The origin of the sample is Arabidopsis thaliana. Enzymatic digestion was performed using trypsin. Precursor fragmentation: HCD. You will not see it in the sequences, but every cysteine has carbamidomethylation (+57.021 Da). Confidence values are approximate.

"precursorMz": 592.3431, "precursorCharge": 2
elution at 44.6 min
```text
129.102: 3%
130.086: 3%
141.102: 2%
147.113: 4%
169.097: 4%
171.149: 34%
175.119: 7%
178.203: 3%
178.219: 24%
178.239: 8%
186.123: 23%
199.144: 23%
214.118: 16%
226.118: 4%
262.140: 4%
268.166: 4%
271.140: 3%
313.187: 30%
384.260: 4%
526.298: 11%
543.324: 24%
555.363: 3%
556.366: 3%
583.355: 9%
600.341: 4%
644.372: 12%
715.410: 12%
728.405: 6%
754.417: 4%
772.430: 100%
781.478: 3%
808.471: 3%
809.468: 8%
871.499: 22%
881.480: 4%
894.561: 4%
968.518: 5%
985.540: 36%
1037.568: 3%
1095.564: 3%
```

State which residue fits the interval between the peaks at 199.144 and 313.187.
The residue matching the gap of 114.043 is asparagine (N), residue mass 114.043.

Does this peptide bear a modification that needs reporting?
No, none.

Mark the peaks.
* 175.119 = y_1+ +R
* 543.324 = y_5+
* 644.372 = y_6+ +T
* 715.410 = y_7+ +A
* 772.430 = y_8+ +G
* 871.499 = y_9+ +V
* 985.540 = y_10+ +N
* 199.144 = b_2+ +VV
* 313.187 = b_3+ +N
* 526.298 = y_5-NH3+
* 754.417 = y_8-H2O+
* 968.518 = y_10-NH3+
* 171.149 = a_2+
* 186.123 = internal VN-CO
* 214.118 = internal VN
* 268.166 = internal PGL
* 271.140 = internal NVG

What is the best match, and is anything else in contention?
VVNVGATPGLTR
Probability: 99%

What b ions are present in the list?
b2 and b3.

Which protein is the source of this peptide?
Guanine nucleotide-binding protein-like NSN1 (NSN1, Q9M8Z5), residues 278 to 289 (other genes whose proteins hold it: 3).

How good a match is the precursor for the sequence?
Computed m/z 592.3433, giving -0.4 ppm error.

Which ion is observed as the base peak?
The peak at m/z 772.430 is y_8+: the last 8 residues (GATPGLTR), charge 1+.